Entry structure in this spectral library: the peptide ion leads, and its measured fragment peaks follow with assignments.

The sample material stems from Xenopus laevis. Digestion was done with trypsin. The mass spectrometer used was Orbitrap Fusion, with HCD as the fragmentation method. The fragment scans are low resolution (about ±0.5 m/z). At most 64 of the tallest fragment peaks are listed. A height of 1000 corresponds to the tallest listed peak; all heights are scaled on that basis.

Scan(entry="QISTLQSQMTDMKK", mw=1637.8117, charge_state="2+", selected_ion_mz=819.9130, m_z=[280.01,129.00,691.19,802.43,214.22,540.09,801.32,811.43,968.23,1096.44,756.38,541.54,1397.52,372.20,490.29,673.31,1398.60,147.02,577.14,377.06,715.27,707.14,242.06,690.16,791.24,699.36,706.15,692.19,235.18,671.19,1215.56,803.16,792.30,578.30,1154.38,395.03,522.28,197.20,564.36,363.18,243.21,1209.35,389.22,393.18,1079.79,1089.77,462.18,1053.58,1346.70,925.26,216.14,944.32,130.11,1097.40,911.89,157.06,1121.33,412.25,472.11,933.26,415.49,1310.60,1080.47,175.16], relInt=[1000,937,926,829,720,545,542,538,538,500,478,445,439,437,412,381,380,369,364,360,359,349,347,343,343,329,307,306,300,292,275,271,271,265,256,252,240,236,218,201,195,189,186,181,174,174,167,164,164,155,149,147,145,142,135,133,129,129,128,123,114,112,112,111], assignment=["","y1-H2O","","","a2","","","","y8","y9","","","y12","","","","y12 M+1","y1","","","","","b2","","","y12++","","","","b6","b11-H2O","","","","","","","","","","","","y3-NH3","","","","","","","","","","","y9 M+1","","","","b4-H2O","","","","y11","",""])
Assignment confidence: 99%

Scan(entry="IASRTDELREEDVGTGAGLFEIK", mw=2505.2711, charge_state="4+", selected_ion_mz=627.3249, m_z=[708.37,786.32,706.31,562.21,536.22,709.39,129.06,758.35,865.43,571.33,787.41,834.27,158.99,147.02,622.68,920.52,634.24,130.03,537.10,599.14,260.13,213.05,543.34,822.55,652.04,277.13,472.62,891.67,187.09,836.60,929.46,866.65,611.99,242.16,136.11,317.42,201.14,482.36,389.10,389.95,977.08,371.18,225.04,447.20,930.15,485.18,312.22,985.78,917.98,468.15,464.24,399.20,1069.28,1122.04,1036.42,1041.19,1051.36,1236.54,1014.52,1016.40,1107.53,1269.38,1149.99,1126.84], relInt=[1000,497,468,384,365,337,317,287,282,239,222,215,206,196,195,193,193,169,164,157,157,156,154,142,141,139,139,135,134,133,131,130,118,116,116,113,107,106,96,92,91,85,84,82,81,76,72,72,67,66,66,64,58,51,48,45,44,44,40,38,37,34,33,31], assignment=["b12++","b14++","y6","","y4","","y1-H2O","b13++","b16++","","","y8","","y1","","b18-H2O++","","","y4 M+1","","y2","","","","","","b12+++","","","","b18++","","","y2-H2O","","","","","y3 or y7++","","b19-H2O++","y3-H2O","","","","","","b19++","","y9++","","","","","","","","","a9","","","","",""])
Assignment confidence: 99%

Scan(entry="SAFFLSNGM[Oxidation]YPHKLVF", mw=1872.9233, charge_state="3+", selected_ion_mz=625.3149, m_z=[120.17,131.07,267.04,158.98,261.06,295.11,233.14,522.75,306.07,740.28,506.14,628.87,121.07,268.06,579.21,575.14,572.27,136.06,665.72,558.50,166.11,1045.41,202.04,655.21,363.11,476.32,932.48,611.31,348.16,702.50,844.23,931.30,463.72,419.24,408.08,710.90,708.41,479.16,488.14,726.52,762.34,1051.60,341.27,1044.47,1143.48,1107.57,1244.59,370.27,868.36,942.54,307.08,1308.59,816.55,957.37,925.41,916.29,858.60,889.47,1221.49,897.77,1057.36,1038.71,1144.50,1245.62], relInt=[1000,659,618,549,541,489,468,400,374,316,289,279,268,266,259,258,253,238,224,221,207,207,205,201,198,197,177,176,161,144,144,140,138,137,135,130,130,125,124,121,121,114,113,111,109,108,104,103,101,98,97,95,89,89,87,85,81,80,78,75,70,68,67,66], assignment=["Imm-F","a2","","b2","","","","","b3","y6","y4","","","","","","","Imm-Y","","","y1","","","y11++","","","","y10++","","y12-H2O++","","","","","y10+++","","","","y4-H2O","","","","","","","y9","","","","","","y11","","","","","y14++","","y10","","","","",""])
Assignment confidence: 99%

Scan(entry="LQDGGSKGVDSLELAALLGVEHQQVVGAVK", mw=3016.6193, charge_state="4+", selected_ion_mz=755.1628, m_z=[790.59,810.16,776.38,683.03,945.07,774.67,129.06,926.54,866.11,626.44,1044.74,199.19,644.34,1045.66,734.39,867.17,739.13,136.04,374.31,830.04,888.12,988.53,969.36,932.32,650.86,633.58,243.25,830.95,616.26,201.14,242.13,1013.98,1094.24,1037.89,927.27,1250.68,1168.56,131.15,1251.78,246.24,256.17,169.02,556.32,1265.68,573.57,185.13,414.88,1012.66,523.45,357.22,316.20,244.11,538.32,1166.79,1232.50,473.34,483.29,455.15,587.23,593.89,1136.76,360.26,443.11,303.10], relInt=[1000,832,823,792,768,767,673,644,615,614,544,509,501,482,476,457,453,452,432,413,405,396,389,385,361,355,349,349,346,343,338,333,329,315,311,303,297,283,283,271,248,242,239,239,236,236,231,226,217,215,215,210,210,193,193,192,191,191,190,189,188,184,184,177], assignment=["","y16++","","","","y15++","y1-H2O","y28+++","","","","","","","","","y14++","","y4","","y27+++","","","","","","","","","","b2","","","","","y12","","","y12 M+1","y2","","","","y25-NH3++ or y25-H2O++","","","y8++","","","b3","","","","y23++","","y5","y9++","y5-H2O","","","","","",""])
Assignment confidence: 99%